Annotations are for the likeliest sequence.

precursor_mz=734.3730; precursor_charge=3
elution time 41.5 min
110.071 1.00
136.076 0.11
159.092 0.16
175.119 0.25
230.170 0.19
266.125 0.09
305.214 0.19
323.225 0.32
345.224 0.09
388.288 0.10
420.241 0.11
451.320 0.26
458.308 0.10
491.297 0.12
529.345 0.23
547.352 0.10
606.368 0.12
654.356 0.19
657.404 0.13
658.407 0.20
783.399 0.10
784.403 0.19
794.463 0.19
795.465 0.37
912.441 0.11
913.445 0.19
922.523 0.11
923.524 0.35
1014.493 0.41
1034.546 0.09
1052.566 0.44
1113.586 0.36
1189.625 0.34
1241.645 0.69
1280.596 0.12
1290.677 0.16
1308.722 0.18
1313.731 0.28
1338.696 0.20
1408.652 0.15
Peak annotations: y1 +R at 175.119, y3 +GI at 345.224, y4 +L at 458.308, y5 +A at 529.345, y6 +Q at 657.404, y7 +H at 794.463, y8 +Q at 922.523, b1 +[TMTpro]-W at 491.297, b2 +Y at 654.356, b3 +E at 783.399, b4 +E at 912.441, y9-NH3 at 1034.546, H immonium at 110.071, Y immonium at 136.076, W immonium at 159.092, tag ion at 305.214
Likeliest peptide: [TMTpro]-WYEETHEQHQALGIR
Match probability: 99%
PTMs: a TMTpro tag on the N-terminus | Elemental formula: C92[13C]7H146N26[15N]2O29 | Error: -0.7 ppm | Explained intensity: 35% | From protein: Microtubule-associated protein 1S (Map1s, P0C5W1) | Protein positions: 936-950 | Species: Rattus norvegicus | Neutral mass: 2200.097 Da | Stretches of unproven order: T5-E7, G13-I14

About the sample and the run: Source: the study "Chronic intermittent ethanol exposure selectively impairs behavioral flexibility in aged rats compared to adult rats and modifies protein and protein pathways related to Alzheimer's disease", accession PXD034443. Taxon: Rattus norvegicus. The proteins were cleaved with trypsin. The instrument used was Q Exactive HF.